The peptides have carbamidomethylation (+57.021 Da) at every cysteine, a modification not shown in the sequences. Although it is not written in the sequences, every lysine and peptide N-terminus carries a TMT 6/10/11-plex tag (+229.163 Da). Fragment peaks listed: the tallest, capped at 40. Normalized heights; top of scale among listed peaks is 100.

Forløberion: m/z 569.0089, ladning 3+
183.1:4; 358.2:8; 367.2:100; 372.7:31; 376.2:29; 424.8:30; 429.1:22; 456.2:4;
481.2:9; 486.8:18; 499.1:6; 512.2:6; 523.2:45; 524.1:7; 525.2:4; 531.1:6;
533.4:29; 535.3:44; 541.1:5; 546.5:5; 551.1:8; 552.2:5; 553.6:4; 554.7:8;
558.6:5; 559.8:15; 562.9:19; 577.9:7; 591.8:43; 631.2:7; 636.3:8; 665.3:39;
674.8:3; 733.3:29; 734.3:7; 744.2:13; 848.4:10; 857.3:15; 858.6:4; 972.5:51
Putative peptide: CQLILDPIFK
Posterior probability: 99%
Elemental formula: C74[13C]8H135N15[15N]2O19S; Precursor error: -0.1 ppm; Share of listed intensity explained: 82%; Backbone bonds with an ion: 7 of 9; From protein: Elongation factor 2 (Eef2, P58252); Residues: 290-299; Protein's organism: Mus musculus; Precursor neutral mass: 1704.005 Da; Cleavage: one end was not made by the enzyme; Order not fixed by the main ion series: C1-L3
Peak assignments: y1-H2O at 358.2, y4++ at 367.2, b4++ at 372.7, y1 at 376.2, y5++ at 424.8, b5++ at 429.1, y6++ at 481.2, b6++ at 486.8, y2 at 523.2, y2 isotope at 524.1, b7++ at 535.3, precursor-H2O+++ at 562.9, b8++ at 591.8, b3 at 631.2, y3 at 636.3, b9++ at 665.3, y4 at 733.3, y4 isotope at 734.3, b4 at 744.2, y5 at 848.4, b5 at 857.3, b6 at 972.5

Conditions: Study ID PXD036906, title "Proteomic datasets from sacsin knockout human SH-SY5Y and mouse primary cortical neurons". Sample from Mus musculus. The digesting enzyme was trypsin. The experiment used CID for fragmentation. Expect fragment mass errors of up to 0.5 m/z.